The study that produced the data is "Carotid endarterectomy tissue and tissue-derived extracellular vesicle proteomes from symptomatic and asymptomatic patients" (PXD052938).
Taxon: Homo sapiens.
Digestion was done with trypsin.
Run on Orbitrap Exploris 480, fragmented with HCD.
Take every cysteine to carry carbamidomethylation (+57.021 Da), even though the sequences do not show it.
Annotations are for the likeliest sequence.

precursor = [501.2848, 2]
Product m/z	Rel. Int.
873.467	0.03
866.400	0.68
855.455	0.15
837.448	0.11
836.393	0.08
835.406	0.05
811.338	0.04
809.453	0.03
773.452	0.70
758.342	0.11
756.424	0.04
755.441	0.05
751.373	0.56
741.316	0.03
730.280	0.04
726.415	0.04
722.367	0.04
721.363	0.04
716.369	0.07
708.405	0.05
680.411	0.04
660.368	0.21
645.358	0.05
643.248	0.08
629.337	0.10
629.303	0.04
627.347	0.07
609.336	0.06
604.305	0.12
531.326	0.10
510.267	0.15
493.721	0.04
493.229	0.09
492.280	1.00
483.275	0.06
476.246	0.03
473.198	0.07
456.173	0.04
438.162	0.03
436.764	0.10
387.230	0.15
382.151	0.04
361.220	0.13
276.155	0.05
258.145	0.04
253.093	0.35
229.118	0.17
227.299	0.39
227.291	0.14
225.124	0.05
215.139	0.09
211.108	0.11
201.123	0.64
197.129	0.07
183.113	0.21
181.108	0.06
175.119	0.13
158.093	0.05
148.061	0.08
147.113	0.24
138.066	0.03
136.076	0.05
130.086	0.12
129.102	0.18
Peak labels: y1 +K 147.113 | y2 +E 276.155 | y4 +RV 531.326 | y5 +E 660.368 | y6 +L 773.452 | y6(2+) 387.230 | y7(2+) +V 436.764 | b2 +EV 229.118 | b5 +LER 627.347 | b6 +V 726.415 | b7 +E 855.455 | y1-H2O 129.102 | y1-NH3 130.086 | y2-H2O 258.145 | y6-H2O 755.441 | y6-NH3 756.424 | b2-H2O 211.108 | b5-H2O 609.336 | b6-H2O 708.405 | b7-H2O 837.448 | a2 201.123 | prec-H2O(2+) 492.280
Peptide matches:
1. EVLERVEK [99%]
Formula: C43H76N12O15
Calculated mass: 1000.5553 Da
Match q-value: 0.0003
Protein: Protein 4.2 (EPB42, P16452)
Location: 446-453
Taxon: Homo sapiens
Neutral mass: 1000.555 Da
Residues the ladder does not order: none
Apparently also in the isolation window: HDFQDSVR (2+, m/z 502.23): y1 175.119 | b2 253.093 | y3 361.220 | y4 476.246 | y5 604.305 | b5 643.248 | b6 730.280 | y6 751.373 | y7 866.400